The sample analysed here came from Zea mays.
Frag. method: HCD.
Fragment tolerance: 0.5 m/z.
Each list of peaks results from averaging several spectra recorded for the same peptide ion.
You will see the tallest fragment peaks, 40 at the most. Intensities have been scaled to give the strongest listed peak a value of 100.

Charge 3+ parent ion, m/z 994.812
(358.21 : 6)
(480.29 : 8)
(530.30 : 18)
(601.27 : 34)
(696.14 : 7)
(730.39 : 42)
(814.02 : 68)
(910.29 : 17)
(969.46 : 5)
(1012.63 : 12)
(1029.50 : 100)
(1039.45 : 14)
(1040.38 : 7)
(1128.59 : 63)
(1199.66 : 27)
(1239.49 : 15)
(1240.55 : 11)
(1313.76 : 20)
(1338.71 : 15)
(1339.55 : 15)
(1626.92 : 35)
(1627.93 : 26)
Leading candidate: TGYTGEDGFEISVPSENAVDLAEAILER (0.90)
Elemental formula: C129H200N32O49; Calculated monoisotopic mass: 2981.4142 Da; Matched intensity: 95%
Peaks accounted for:
* 480.29 = b5
* 530.30 = y4
* 601.27 = y5
* 696.14 = a7
* 730.39 = y6
* 814.02 = y15²⁺
* 910.29 = b9-H2O
* 1012.63 = y9-NH3
* 1029.50 = y9
* 1039.45 = b10-H2O
* 1040.38 = b10-H2O+i
* 1128.59 = y10
* 1199.66 = y11
* 1239.49 = b12-H2O
* 1240.55 = b12-H2O+i
* 1313.76 = y12
* 1338.71 = b13-H2O
* 1626.92 = y15
* 1627.93 = y15+i